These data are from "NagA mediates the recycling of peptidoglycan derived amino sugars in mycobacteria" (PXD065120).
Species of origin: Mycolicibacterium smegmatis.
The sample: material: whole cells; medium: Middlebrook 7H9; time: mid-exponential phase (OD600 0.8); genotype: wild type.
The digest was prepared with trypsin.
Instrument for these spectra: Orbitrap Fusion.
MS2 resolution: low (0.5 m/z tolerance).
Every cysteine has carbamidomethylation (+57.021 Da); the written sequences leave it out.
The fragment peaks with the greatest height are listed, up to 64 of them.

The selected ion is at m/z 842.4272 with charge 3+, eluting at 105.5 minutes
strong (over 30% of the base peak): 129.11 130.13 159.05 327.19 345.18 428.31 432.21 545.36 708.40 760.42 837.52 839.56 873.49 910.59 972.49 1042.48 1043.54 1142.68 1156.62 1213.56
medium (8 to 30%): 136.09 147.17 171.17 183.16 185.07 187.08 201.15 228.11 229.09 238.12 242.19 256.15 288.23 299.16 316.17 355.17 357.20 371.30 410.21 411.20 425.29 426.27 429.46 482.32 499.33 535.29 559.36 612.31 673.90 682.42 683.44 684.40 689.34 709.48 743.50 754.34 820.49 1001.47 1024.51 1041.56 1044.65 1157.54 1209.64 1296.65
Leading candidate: KTGTTAEALQLDSWWEYLSGIR
How sure: 99%
Not ruled out: none close
Formula: C114H173N29O36; Calculated mass: 2524.2598 Da; Precursor error: -0.0 ppm; Explained intensity: 34%; Bond coverage: 12 of 21; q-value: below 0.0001; Protein: Acetolactate synthase (ilvB, I7FZV4); Measured neutral mass: 2524.260 Da
Ions assigned: Imm-W 159.05 | y6 708.40 | y7 837.52 | y4 432.21 | b9 873.49 | y5 545.36 | y3 345.18 | b8 760.42 | y3-H2O 327.19 | y7-NH3 820.49 | b10 1001.47 | y2 288.23 | y9 1209.64 | y6 isotope 709.48 | Imm-Y 136.09 | b4-NH3 371.30 | y10 1296.65 | b7 689.34